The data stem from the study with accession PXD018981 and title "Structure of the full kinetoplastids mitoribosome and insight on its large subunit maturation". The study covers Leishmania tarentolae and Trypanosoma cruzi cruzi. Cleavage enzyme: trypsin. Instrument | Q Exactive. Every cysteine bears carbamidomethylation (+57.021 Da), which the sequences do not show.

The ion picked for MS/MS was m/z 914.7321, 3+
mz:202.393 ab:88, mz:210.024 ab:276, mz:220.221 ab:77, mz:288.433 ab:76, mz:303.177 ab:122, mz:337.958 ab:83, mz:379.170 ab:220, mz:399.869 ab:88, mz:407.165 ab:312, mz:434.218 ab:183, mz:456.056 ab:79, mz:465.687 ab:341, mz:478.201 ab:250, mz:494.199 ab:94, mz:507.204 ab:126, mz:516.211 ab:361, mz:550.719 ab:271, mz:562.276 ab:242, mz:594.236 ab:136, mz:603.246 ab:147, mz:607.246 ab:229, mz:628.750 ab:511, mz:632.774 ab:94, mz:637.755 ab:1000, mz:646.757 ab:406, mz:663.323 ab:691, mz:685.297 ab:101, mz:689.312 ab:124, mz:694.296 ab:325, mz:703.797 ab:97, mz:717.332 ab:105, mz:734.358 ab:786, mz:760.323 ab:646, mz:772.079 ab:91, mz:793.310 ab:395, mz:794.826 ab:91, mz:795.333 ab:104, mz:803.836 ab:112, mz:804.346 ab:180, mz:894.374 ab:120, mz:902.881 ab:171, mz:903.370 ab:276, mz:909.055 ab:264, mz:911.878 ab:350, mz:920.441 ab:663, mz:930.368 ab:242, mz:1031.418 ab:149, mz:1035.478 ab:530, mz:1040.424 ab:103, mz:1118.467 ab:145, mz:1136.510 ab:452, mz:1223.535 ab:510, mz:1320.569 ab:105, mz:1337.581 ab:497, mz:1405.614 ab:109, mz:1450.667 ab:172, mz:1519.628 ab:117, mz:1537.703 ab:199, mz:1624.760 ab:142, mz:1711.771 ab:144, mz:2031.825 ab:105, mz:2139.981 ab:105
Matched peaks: {"303.177": "y2+", "434.218": "y3+", "562.276": "y4+", "663.323": "y5+", "734.358": "y6+", "920.441": "y7+", "1035.478": "y8+", "1136.510": "y9+", "1223.535": "y10+", "1337.581": "y11+", "1450.667": "y12+", "1537.703": "y13+", "1624.760": "y14+", "1711.771": "y15+", "407.165": "b4+", "478.201": "b5+", "607.246": "b6+", "793.310": "b8+", "930.368": "b9+", "465.687": "b9++", "1031.418": "b10+", "516.211": "b10++", "603.246": "b12++", "646.757": "b13++", "1405.614": "b14+", "1519.628": "b15+", "760.323": "b15++", "803.836": "b16++", "911.878": "b18++", "1040.424": "b20++", "717.332": "y6-NH3+", "1320.569": "y11-NH3+", "804.346": "y14-NH3++", "507.204": "b10-H2O++", "550.719": "b11-H2O++", "594.236": "b12-H2O++", "637.755": "b13-H2O++", "694.296": "b14-H2O++", "794.826": "b16-H2O++", "795.333": "b16-NH3++", "902.881": "b18-H2O++", "903.370": "b18-NH3++", "379.170": "a4+", "909.055": "precursor-NH3+++"}
Call: (pyro)-QASHAEGEHTSSSLNSTDWATQMQR, probability 0.99
Molecular formula: C111H168N36O44S | Explained intensity: 85% | Backbone bonds with an ion: 19 of 24 | Order not shown by the fragments: Q1-H4, G7-E8, Q24-R25